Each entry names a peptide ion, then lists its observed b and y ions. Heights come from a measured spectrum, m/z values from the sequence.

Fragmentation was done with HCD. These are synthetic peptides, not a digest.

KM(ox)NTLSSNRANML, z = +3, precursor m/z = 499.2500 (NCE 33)
mz 132.102 abund 74 <y1>
mz 246.118 abund 6 <b4 2+>
mz 263.142 abund 16 <y2>
mz 276.138 abund 7 <b2>
mz 346.176 abund 6 <b6 2+>
mz 377.185 abund 3 <y3>
mz 389.692 abund 6 <b7 2+>
mz 390.181 abund 7 <b3>
mz 448.222 abund 1 <y4>
mz 491.228 abund 54 <b4>
mz 524.764 abund 6 <b9 2+>
mz 560.282 abund 13 <b10 2+>
mz 604.312 abund 18 <b5>
mz 610.806 abund 1 <y11 2+>
mz 617.304 abund 100 <b11 2+>
mz 682.824 abund 19 <b12 2+>
mz 684.324 abund 6 <y12 2+>
mz 691.344 abund 1 <b6>
mz 718.366 abund 9 <y6>
mz 778.376 abund 7 <b7>
mz 805.398 abund 16 <y7>
mz 892.431 abund 38 <y8>

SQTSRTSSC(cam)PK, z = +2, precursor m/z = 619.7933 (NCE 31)
mz 147.113 abund 7 <y1>
mz 216.098 abund 19 <b2>
mz 244.166 abund 100 <y2>
mz 317.146 abund 2 <b3>
mz 404.196 abund 7 <y3>
mz 461.724 abund 2 <y8 2+>
mz 491.228 abund 4 <y4>
mz 512.248 abund 5 <y9 2+>
mz 560.279 abund 4 <b5>
mz 576.277 abund 4 <y10 2+>
mz 578.260 abund 2 <y5>
mz 661.326 abund 2 <b6>
mz 679.308 abund 6 <y6>
mz 748.358 abund 5 <b7>
mz 835.390 abund 14 <b8>
mz 922.441 abund 5 <y8>
mz 995.421 abund 74 <b9>
mz 1023.489 abund 14 <y9>

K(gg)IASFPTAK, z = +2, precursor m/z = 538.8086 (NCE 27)
mz 147.113 abund 6 <y1>
mz 218.150 abund 6 <y2>
mz 319.198 abund 2 <y3>
mz 356.229 abund 17 <b2>
mz 416.250 abund 18 <y4>
mz 427.266 abund 9 <b3>
mz 514.298 abund 2 <b4>
mz 563.319 abund 8 <y5>
mz 650.351 abund 20 <y6>
mz 661.367 abund 8 <b5>
mz 721.388 abund 100 <y7>
mz 834.472 abund 16 <y8>
mz 859.467 abund 3 <b7>
mz 930.504 abund 3 <b8>

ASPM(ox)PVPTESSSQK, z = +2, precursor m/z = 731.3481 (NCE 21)
mz 403.165 abund 4 <b4>
mz 599.286 abund 3 <b6>
mz 652.314 abund 100 <y12 2+>
mz 695.830 abund 2 <y13 2+>
mz 696.339 abund 1 <b7>
mz 863.411 abund 5 <y8>
mz 1059.532 abund 8 <y10>

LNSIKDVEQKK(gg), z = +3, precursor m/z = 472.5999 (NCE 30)
mz 228.134 abund 27 <b2>
mz 261.156 abund 26 <y1>
mz 315.166 abund 15 <b3>
mz 389.251 abund 16 <y2>
mz 494.775 abund 36 <y7 2+>
mz 517.309 abund 11 <y3>
mz 551.317 abund 13 <y8 2+>
mz 594.833 abund 71 <y9 2+>
mz 646.352 abund 15 <y4>
mz 651.854 abund 100 <y10 2+>
mz 671.372 abund 15 <b6>
mz 745.420 abund 14 <y5>
mz 860.447 abund 29 <y6>
mz 988.542 abund 20 <y7>

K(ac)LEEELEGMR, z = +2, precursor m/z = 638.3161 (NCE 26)
mz 175.119 abund 4 <y1>
mz 284.197 abund 38 <b2>
mz 306.159 abund 1 <y2>
mz 363.181 abund 15 <y3>
mz 413.239 abund 15 <b3>
mz 492.223 abund 13 <y4>
mz 542.282 abund 5 <b4>
mz 605.308 abund 14 <y5>
mz 671.325 abund 5 <b5>
mz 734.350 abund 16 <y6>
mz 784.409 abund 3 <b6>
mz 863.393 abund 29 <y7>
mz 913.451 abund 3 <b7>
mz 992.435 abund 100 <y8>
mz 1101.513 abund 2 <b9>
mz 1105.519 abund 20 <y9>

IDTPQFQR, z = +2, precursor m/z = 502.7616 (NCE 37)
mz 175.119 abund 100 <y1>
mz 229.118 abund 31 <b2>
mz 303.178 abund 7 <y2>
mz 338.182 abund 29 <y5 2+>
mz 450.246 abund 21 <y3>
mz 578.305 abund 24 <y4>
mz 675.357 abund 65 <y5>
mz 776.405 abund 22 <y6>
mz 891.432 abund 27 <y7>

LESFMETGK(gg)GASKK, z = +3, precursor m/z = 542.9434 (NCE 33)
mz 147.113 abund 14 <y1>
mz 243.134 abund 45 <b2>
mz 275.208 abund 5 <y2>
mz 330.166 abund 5 <b3>
mz 362.240 abund 10 <y3>
mz 366.722 abund 1 <y6 2+>
mz 395.233 abund 3 <y7 2+>
mz 433.277 abund 4 <y4>
mz 445.756 abund 13 <y8 2+>
mz 490.298 abund 27 <y5>
mz 510.278 abund 11 <y9 2+>
mz 575.798 abund 51 <y10 2+>
mz 649.332 abund 27 <y11 2+>
mz 692.848 abund 100 <y12 2+>
mz 732.436 abund 8 <y6>
mz 757.369 abund 38 <y13 2+>
mz 789.458 abund 33 <y7>
mz 890.505 abund 47 <y8>
mz 895.387 abund 3 <b8>
mz 1019.548 abund 40 <y9>
mz 1150.589 abund 28 <y10>
mz 1297.657 abund 2 <y11>

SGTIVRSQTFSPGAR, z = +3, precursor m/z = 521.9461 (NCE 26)
mz 145.061 abund 6 <b2>
mz 175.119 abund 2 <y1>
mz 200.619 abund 12 <y4 2+>
mz 244.135 abund 7 <y5 2+>
mz 246.108 abund 12 <b3>
mz 303.178 abund 3 <y3>
mz 317.669 abund 2 <y6 2+>
mz 359.193 abund 3 <b4>
mz 400.230 abund 36 <y4>
mz 465.754 abund 3 <b9 2+>
mz 487.262 abund 43 <y5>
mz 553.789 abund 17 <y10 2+>
mz 603.323 abund 100 <y11 2+>
mz 614.362 abund 1 <b6>
mz 634.331 abund 18 <y6>
mz 659.865 abund 69 <y12 2+>
mz 701.394 abund 4 <b7>
mz 710.389 abund 28 <y13 2+>
mz 735.378 abund 10 <y7>
mz 738.900 abund 11 <y14 2+>
mz 829.453 abund 3 <b8>
mz 930.500 abund 5 <b9>
mz 950.469 abund 1 <y9>

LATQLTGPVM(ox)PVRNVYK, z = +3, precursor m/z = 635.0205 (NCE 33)
mz 147.113 abund 100 <y1>
mz 185.128 abund 77 <b2>
mz 286.176 abund 27 <b3>
mz 310.176 abund 52 <y2>
mz 414.235 abund 16 <b4>
mz 438.259 abund 13 <y7 2+>
mz 511.776 abund 14 <y8 2+>
mz 609.837 abund 35 <y10 2+>
mz 638.348 abund 65 <y11 2+>
mz 679.389 abund 12 <y5>
mz 688.871 abund 94 <y12 2+>
mz 745.413 abund 62 <y13 2+>
mz 875.510 abund 77 <y7>
mz 1022.545 abund 16 <y8>